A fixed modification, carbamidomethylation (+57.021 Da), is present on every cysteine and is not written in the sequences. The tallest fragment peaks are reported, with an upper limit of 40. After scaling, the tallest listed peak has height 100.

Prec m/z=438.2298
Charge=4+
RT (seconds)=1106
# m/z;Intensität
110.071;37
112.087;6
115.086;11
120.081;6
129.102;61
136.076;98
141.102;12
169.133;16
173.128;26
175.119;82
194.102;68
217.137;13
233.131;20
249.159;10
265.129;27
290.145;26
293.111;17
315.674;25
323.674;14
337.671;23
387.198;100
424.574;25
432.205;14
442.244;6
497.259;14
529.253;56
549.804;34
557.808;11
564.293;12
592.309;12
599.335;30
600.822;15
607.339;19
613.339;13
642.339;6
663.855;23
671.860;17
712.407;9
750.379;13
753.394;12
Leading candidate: M[+15.9949]IYEVSKRPSGVPDR, 99%
Molecular formula: C75H124N22O24S
Theoretical neutral mass: 1748.8880 Da
Error: +1.2 ppm
Matched intensity: 50%
Bonds covered: 8 of 14
Protein: Immunoglobulin lambda variable 2-8 (IGLV2-8, P01709)
Location: 68-82
Protein's organism: Homo sapiens
Ion assignments: y1 at 175.119, y2 at 290.145, y3 at 387.198, y3++ at 194.102, y8++ at 442.244, y10++ at 549.804, y11++ at 599.335, y12++ at 663.855, y13+++ at 497.259, a2 at 233.131, int. YE at 293.111, imm. R-NH3 at 112.087, imm. Y at 136.076

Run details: Sample from Homo sapiens. Recorded for this sample: material: urine; clinical group: healthy; extract: protein fraction (ultrafiltration retentate, digested); fraction: fraction 7-9; method: LC-MS/MS, Q Exactive. Note that fragmentation was by HCD.